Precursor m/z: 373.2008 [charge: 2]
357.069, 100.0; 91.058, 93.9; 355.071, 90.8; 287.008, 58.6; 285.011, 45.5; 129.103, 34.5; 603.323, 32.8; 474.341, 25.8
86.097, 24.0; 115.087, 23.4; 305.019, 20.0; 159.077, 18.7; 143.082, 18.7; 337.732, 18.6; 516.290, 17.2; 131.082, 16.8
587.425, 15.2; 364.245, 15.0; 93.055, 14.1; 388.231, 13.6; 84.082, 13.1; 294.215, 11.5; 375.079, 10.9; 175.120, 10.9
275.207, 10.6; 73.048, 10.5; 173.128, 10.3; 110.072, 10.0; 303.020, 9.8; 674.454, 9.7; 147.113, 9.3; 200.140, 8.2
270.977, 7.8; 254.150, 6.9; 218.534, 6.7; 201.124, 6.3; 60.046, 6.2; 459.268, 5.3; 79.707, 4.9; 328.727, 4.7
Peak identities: 60.046: imm. S | 115.087: a2 | 143.082: b2 | 175.120: y1 | 388.231: y4 | 459.268: y5 | 516.290: y6 | 603.323: y7
Best match: AASGAAAAR (prob. 90%)
PTMs: none
Chemical formula: C29H52N12O11
Calculated monoisotopic mass: 744.3879 Da
Protein: Nanos homolog 1 (NANOS1, Q8WY41)
Residues: 197-205
Measured neutral mass: 744.387 Da
Residues the ladder does not order: none

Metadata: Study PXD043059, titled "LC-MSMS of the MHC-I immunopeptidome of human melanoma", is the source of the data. The sample comes from Homo sapiens. Recorded for this sample: extract: MHC class I immunoprecipitated peptides. Digestion protocol: none (no protease). Instrument: orbitrap.